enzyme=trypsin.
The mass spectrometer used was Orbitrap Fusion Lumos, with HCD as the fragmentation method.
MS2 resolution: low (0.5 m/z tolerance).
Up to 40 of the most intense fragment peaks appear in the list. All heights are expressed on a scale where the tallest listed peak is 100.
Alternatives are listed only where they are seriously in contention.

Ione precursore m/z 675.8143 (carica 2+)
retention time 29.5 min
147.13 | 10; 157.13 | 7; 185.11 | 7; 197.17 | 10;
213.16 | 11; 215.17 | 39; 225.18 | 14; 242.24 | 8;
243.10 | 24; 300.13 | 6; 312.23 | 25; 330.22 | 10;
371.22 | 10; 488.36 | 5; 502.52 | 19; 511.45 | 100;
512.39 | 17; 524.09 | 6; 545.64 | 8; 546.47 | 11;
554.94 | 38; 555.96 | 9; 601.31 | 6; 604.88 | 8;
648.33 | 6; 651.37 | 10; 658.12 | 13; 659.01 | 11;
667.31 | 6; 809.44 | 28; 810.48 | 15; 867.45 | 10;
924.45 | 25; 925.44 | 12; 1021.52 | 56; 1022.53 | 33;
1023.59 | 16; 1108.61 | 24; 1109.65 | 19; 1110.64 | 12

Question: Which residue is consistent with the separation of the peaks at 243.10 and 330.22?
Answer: Peak-to-peak difference 87.12; matches serine (S), residue mass 87.03.

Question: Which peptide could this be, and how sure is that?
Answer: ELSPDGTM[+31.9898]NQVK
Conf.: probable, 90%

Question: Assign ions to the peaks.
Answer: 511.45 -> y9(2+), 1021.52 -> y9, 215.17 -> a2, 554.94 -> y10(2+), 1022.53 -> y9+i, 809.44 -> y7, 924.45 -> y8, 312.23 -> b3-H2O, 1108.61 -> y10, 243.10 -> b2, 1109.65 -> y10+i, 502.52 -> y9-H2O(2+), 810.48 -> y7+i, 225.18 -> b2-H2O, 925.44 -> y8+i, 147.13 -> y1, 651.37 -> y5, 330.22 -> b3, 545.64 -> y10-H2O(2+), 488.36 -> y4

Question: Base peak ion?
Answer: The peak at m/z 511.45 belongs to y9(2+), i.e. the last 9 residues (PDGTMNQVK), charge 2+.

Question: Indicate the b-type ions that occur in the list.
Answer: b2 and b3.

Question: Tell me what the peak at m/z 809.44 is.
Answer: The peak at m/z 809.44 comes from y7, that is, the last 7 residues (GTMNQVK), charge 1+.